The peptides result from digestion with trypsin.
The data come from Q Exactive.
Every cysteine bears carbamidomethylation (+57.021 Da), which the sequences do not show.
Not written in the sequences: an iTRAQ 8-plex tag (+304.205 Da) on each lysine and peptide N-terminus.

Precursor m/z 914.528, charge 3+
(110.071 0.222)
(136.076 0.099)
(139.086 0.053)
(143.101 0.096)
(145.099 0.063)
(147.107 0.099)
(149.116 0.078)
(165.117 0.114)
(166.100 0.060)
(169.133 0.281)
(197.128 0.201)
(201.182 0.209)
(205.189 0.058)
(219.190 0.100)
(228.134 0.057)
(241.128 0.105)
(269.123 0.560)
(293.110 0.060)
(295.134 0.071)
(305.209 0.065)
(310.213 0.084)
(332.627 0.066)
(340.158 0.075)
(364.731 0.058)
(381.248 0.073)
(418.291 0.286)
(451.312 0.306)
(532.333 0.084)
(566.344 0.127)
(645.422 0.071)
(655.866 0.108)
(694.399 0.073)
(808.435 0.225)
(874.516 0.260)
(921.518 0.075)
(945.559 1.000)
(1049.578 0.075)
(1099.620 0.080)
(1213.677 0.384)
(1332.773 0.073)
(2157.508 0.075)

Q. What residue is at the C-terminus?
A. K (lysine).

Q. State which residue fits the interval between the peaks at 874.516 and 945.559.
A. With a residue mass of 71.037, alanine (A) matches the gap of 71.043.

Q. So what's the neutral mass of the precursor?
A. Using (m/z − 1.00728) × 3, the mass is 2740.562 Da.

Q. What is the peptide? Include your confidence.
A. LGGLTQAPGNPVLAVQINQDK (prob. 99%)

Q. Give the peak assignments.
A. b7 = 945.559, internal-PGN = 269.123, b10 = 1213.677, y1 = 451.312, b1 = 418.291, b6 = 874.516, y4 = 808.435, y2 = 566.344, b3 = 532.333, b9 = 1099.620, internal-APGN = 340.158, y6 = 1049.578, y5 = 921.518, y9 = 1332.773, internal-PVLA = 381.248, y3 = 694.399, b4 = 645.422, whole tag = 305.209